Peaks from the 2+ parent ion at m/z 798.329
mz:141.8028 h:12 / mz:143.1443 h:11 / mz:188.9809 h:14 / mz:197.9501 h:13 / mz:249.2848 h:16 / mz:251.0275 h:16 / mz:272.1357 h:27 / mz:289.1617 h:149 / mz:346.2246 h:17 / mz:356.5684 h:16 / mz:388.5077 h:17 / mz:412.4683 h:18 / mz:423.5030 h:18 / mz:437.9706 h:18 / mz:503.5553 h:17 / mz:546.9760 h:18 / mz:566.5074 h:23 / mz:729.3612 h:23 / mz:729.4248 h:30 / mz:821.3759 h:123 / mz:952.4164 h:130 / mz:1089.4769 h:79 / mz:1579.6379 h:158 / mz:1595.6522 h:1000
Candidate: SSMNSHMTQSTDNR - fairly confident, 90%
Mods: none
Bond coverage: 4 of 13
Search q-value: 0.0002
Organism: Mus musculus
Order not fixed by the main ion series: S1-S5, T8-D12, N13-R14
Fragment annotation:
mz:141.8028 h:12 assignment:unknown / mz:143.1443 h:11 assignment:unknown / mz:188.9809 h:14 assignment:unknown / mz:197.9501 h:13 assignment:unknown / mz:249.2848 h:16 assignment:unknown / mz:251.0275 h:16 assignment:unknown / mz:272.1357 h:27 assignment:y2-NH3 / mz:289.1617 h:149 assignment:y2 / mz:346.2246 h:17 assignment:unknown / mz:356.5684 h:16 assignment:unknown / mz:388.5077 h:17 assignment:unknown / mz:412.4683 h:18 assignment:unknown / mz:423.5030 h:18 assignment:unknown / mz:437.9706 h:18 assignment:unknown / mz:503.5553 h:17 assignment:unknown / mz:546.9760 h:18 assignment:unknown / mz:566.5074 h:23 assignment:unknown / mz:729.3612 h:23 assignment:unknown / mz:729.4248 h:30 assignment:unknown / mz:821.3759 h:123 assignment:y7 / mz:952.4164 h:130 assignment:y8 / mz:1089.4769 h:79 assignment:y9 / mz:1579.6379 h:158 assignment:unknown / mz:1595.6522 h:1000 assignment:precursor

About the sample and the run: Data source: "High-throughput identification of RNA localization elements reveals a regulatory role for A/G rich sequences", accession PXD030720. The sample was obtained from Mus musculus. Recorded for this sample: material: RNA pull-down eluate from differentiated neuronal cell lysate; extract: desthiobiotinylated RNA affinity purification. For digestion, trypsin was used. MS/MS acquired on Q Exactive HF. Fragments with a clear isotope pattern were recalculated as singly charged ions.